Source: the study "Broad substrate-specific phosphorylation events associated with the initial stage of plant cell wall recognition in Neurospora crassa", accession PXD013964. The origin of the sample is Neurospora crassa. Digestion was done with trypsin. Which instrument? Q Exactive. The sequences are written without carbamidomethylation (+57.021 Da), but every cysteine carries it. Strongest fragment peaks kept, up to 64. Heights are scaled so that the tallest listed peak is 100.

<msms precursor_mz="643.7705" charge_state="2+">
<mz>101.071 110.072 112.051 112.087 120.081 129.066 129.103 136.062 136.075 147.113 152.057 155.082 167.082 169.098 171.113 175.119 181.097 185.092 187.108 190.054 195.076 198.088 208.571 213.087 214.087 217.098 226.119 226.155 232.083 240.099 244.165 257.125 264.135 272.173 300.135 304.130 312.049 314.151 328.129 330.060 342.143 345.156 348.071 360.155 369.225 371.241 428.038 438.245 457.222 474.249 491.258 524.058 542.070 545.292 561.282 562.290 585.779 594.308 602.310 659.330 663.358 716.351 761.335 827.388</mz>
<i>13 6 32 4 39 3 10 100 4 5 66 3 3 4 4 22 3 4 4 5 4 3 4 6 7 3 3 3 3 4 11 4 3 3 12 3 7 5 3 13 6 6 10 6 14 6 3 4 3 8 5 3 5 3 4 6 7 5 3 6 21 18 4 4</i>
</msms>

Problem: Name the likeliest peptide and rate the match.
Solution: QS[+79.9663]FQGGGAPAMR
Confidence: very strong

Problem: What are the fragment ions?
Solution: a1 101.07, R-17 immonium 112.09, F immonium 120.08, y1 175.12, b2-98 198.09, internal GAP 226.12, b3-98 345.16, y4-17 457.22, y4 474.25, y5 545.29, y6 602.31, y7 659.33, y8 716.35, y9-17 827.39

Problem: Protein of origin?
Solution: Zn(2)-C6 fungal-type domain-containing protein (NCU04663, Q7S3B2), residues 699 to 710.

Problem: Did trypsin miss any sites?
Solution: The peptide contains none.

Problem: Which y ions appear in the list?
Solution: y1, y4, y5, y6, y7 and y8.

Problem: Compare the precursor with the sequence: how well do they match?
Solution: m/z (calc) = 643.7710; error = -0.8 ppm.